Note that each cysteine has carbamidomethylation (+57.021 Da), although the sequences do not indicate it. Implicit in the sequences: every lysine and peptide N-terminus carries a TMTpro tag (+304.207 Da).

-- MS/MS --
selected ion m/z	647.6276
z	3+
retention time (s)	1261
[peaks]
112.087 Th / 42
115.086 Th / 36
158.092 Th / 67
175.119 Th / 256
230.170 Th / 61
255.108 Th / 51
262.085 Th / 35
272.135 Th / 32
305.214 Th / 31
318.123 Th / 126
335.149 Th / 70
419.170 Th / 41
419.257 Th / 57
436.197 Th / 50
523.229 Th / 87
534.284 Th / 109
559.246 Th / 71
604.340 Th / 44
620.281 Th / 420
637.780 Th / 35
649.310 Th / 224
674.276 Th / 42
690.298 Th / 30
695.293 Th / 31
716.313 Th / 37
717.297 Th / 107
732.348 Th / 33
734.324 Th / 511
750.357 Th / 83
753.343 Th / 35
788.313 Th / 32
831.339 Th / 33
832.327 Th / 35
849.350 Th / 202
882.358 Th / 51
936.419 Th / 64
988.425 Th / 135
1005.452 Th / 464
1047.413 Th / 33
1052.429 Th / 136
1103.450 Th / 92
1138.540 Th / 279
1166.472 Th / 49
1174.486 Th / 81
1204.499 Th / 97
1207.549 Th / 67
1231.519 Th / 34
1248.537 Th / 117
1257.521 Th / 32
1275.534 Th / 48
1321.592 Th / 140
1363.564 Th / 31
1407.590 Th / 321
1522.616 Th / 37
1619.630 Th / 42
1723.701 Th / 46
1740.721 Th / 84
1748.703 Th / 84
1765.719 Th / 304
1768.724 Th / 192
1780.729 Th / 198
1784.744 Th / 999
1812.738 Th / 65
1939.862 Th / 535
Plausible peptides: {"NDDTADRDNPSTCR": "confident"}
Modifications: only the fixed ones
Precursor mass error: -0.3 ppm
Intensity explained: 53%
Cleavages seen: 12 of 13
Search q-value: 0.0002
Species: Mus musculus
Residues the ladder does not order: A5-D6
Peaks accounted for:
175.119  y1
335.149  y2
436.197  y3
523.229  y4
620.281  y5
734.324  y6
849.350  y7
1005.452  y8
1407.590  y12
1522.616  y13
419.257  b1
534.284  b2
649.310  b3
750.357  b4
936.419  b6
1207.549  b8
1321.592  b9
753.343  b11^2+
158.092  y1-17
318.123  y2-17
419.170  y3-17
716.313  y6-18
717.297  y6-17
831.339  y7-18
832.327  y7-17
988.425  y8-17
1103.450  y9-17
1174.486  y10-17
1275.534  y11-17
637.780  y11-18^2+
695.293  y12-18^2+
732.348  b4-18
262.085  TC internal
272.135  DR internal
112.087  imm R-17
305.214  cleaved tag

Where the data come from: The specimen is from Mus musculus. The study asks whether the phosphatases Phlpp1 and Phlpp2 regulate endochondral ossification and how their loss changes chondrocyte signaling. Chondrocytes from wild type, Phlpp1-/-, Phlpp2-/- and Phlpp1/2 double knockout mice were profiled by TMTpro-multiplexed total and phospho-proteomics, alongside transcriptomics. Conditions of this sample: material: chondrocytes; extract: total protein (unenriched); fraction: 02. The sample was digested using trypsin. The mass spectrometer was Orbitrap Fusion Lumos.